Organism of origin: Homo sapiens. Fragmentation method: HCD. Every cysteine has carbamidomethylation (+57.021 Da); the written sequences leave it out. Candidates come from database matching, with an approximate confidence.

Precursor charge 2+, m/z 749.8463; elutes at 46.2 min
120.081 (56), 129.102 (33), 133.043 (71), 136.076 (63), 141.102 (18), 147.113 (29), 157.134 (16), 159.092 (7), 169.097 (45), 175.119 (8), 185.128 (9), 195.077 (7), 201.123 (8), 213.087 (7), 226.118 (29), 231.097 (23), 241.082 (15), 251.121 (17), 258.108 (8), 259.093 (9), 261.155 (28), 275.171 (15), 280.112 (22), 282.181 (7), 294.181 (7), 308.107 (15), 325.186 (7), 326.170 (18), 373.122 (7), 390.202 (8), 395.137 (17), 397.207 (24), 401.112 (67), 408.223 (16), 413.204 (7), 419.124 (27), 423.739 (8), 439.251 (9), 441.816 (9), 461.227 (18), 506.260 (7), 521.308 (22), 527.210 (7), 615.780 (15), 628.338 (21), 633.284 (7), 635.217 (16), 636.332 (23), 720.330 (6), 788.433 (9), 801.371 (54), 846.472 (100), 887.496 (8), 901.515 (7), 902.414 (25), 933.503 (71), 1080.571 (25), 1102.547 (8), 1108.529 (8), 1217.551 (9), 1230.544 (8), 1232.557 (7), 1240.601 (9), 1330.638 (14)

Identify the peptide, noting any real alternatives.
EECFSPLDLFNK
Confidence: 0.99
Could also be: n/a

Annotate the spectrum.
846.472 is y7, 933.503 is y8, 133.043 is imm. C(cam), 401.112 is b3-H2O, 120.081 is imm. F, 129.102 is y1-H2O, 147.113 is y1, 261.155 is y2, 419.124 is b3, 1080.571 is y9, 231.097 is a2, 636.332 is y5, 521.308 is y4, 280.112 is int CF-CO, 326.170 is int PLD, 395.137 is int CFS, 408.223 is y3, 635.217 is b5-H2O, 241.082 is b2-H2O, 308.107 is int CF, 259.093 is b2, 1240.601 is y10, 423.739 is y7 2+, 413.204 is int SPLD

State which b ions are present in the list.
b2 and b3.

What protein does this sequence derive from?
RNA/RNP complex-1-interacting phosphatase (DUSP11, O75319), residues 68 to 79.